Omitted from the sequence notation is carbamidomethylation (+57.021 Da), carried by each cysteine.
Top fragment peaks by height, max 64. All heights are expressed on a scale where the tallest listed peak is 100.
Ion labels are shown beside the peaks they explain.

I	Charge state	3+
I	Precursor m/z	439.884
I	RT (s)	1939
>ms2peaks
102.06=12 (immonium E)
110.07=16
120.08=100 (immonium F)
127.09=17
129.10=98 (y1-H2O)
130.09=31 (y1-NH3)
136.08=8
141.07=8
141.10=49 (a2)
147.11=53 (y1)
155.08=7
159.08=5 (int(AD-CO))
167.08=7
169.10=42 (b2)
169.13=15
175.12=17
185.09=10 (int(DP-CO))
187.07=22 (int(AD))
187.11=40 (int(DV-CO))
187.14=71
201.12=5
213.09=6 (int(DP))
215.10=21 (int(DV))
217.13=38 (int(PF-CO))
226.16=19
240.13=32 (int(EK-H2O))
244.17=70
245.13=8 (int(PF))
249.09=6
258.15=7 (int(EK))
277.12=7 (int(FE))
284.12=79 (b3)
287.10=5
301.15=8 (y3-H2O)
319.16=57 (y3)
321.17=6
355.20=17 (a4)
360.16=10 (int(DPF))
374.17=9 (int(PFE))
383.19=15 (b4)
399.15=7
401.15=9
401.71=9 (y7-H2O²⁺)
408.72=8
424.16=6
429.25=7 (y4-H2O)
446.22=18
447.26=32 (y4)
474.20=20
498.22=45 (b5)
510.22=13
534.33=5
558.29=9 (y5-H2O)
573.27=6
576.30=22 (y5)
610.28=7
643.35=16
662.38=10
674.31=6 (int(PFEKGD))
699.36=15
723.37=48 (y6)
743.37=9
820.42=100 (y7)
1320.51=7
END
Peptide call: PADVDPFEKGDK 99%
PTMs: none
Formula: C58H88N14O21
Share of listed intensity explained: 71%
From protein: Cytochrome bd ubiquinol oxidase subunit 1 (cydA, A0A0B7GTI3)
Protein positions: 456-467
Precursor neutral mass: 1316.630 Da
Residues the ladder does not order: P1-A2, G10-D11

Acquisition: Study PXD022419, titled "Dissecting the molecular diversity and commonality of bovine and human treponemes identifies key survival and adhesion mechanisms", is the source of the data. Experimental condition: material: cell pellet. Enzymatic digestion was performed using trypsin. MS/MS acquired on Q Exactive.